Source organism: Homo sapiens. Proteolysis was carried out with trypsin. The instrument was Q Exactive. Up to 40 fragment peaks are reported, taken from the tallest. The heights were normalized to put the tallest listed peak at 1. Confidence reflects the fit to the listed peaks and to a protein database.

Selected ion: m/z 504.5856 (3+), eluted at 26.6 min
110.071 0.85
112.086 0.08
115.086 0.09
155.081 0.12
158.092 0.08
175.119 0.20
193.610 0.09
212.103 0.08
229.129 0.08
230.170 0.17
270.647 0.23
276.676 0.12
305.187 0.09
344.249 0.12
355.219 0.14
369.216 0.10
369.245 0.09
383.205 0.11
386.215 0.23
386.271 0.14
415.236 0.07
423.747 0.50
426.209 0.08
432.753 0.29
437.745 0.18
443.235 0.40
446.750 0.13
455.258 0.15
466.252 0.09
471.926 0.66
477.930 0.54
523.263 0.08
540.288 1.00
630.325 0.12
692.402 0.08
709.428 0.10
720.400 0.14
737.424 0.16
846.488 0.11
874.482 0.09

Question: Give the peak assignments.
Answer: [(175.119, "y1 +R"), (386.215, "y4 +PGG"), (193.610, "y4^2"), (443.235, "y5 +G"), (540.288, "y6 +P"), (270.647, "y6^2"), (386.271, "b1 +(+229.16)-R"), (158.092, "y1-NH3"), (426.209, "y5-NH3"), (523.263, "y6-NH3"), (276.676, "b3-H3PO4^2"), (305.187, "b4-H3PO4^2"), (737.424, "b5-H3PO4"), (369.216, "b5-H3PO4^2"), (874.482, "b6-H3PO4"), (437.745, "b6-H3PO4^2"), (471.926, "prec-H3PO4^3"), (155.081, "int(PG)"), (212.103, "int(GPG)"), (110.071, "immonium H"), (112.086, "immonium R-NH3"), (230.170, "cleaved tag")]

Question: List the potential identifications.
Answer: (+229.16)-RPS(+79.97)GQHPGPGGR
Certainty: high, 99%

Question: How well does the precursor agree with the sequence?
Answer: The computed m/z is 504.5858; the error is therefore -0.5 ppm.